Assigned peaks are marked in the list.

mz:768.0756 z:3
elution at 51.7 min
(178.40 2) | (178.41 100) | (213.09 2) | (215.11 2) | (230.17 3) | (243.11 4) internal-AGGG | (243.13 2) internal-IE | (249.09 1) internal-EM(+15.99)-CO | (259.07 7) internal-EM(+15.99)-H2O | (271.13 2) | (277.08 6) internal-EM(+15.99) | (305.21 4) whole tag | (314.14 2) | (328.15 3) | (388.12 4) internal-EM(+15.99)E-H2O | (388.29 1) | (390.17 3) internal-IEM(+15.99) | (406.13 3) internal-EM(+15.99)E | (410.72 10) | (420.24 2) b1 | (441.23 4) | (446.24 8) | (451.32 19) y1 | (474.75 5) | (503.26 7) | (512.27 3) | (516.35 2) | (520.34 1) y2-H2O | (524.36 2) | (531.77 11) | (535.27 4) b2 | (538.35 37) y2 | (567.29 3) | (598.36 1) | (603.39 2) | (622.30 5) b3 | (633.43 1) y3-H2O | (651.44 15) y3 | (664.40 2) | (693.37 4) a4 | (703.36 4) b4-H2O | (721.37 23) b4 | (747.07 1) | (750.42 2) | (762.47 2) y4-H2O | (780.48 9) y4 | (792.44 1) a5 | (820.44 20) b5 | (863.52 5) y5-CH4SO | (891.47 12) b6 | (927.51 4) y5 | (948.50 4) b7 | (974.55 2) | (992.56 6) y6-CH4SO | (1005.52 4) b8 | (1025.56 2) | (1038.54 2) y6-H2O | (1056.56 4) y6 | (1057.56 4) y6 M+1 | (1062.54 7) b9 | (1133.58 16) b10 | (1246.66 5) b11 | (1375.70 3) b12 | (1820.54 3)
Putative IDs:
1. (+304.21)-N(+0.98)DSVVAGGGAIEM(+15.99)ELSK(+304.21) (very strong, 99%)
PTMs: a TMTpro tag on the N-terminus, deamidation on N1, oxidation on M13 and a TMTpro tag on K17
Calculated mass: 2301.2019 Da
Precursor mass error: +1.3 ppm
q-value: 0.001
Protein match: T-complex protein 1 subunit eta (CCT7, Q99832)
Residues: 402-418
Precursor neutral mass: 2301.205 Da
Order not shown by the fragments: none

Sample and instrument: Taxonomy: Homo sapiens. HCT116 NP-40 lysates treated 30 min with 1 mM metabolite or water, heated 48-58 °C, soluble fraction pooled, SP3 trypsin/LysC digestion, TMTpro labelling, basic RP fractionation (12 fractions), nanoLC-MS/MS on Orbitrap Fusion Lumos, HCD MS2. The sample: strain: HCT116; material: cell lysate; extract: soluble fraction after 48-58 °C heat gradient; multiplexed treatments: water control, O-acetyl-ADP-ribose, ADP-ribose, nicotinamide, NAD, AMP (1 mM each). Proteolysis was carried out with trypsin. Instrument: Orbitrap Fusion Lumos (fragmentation by HCD).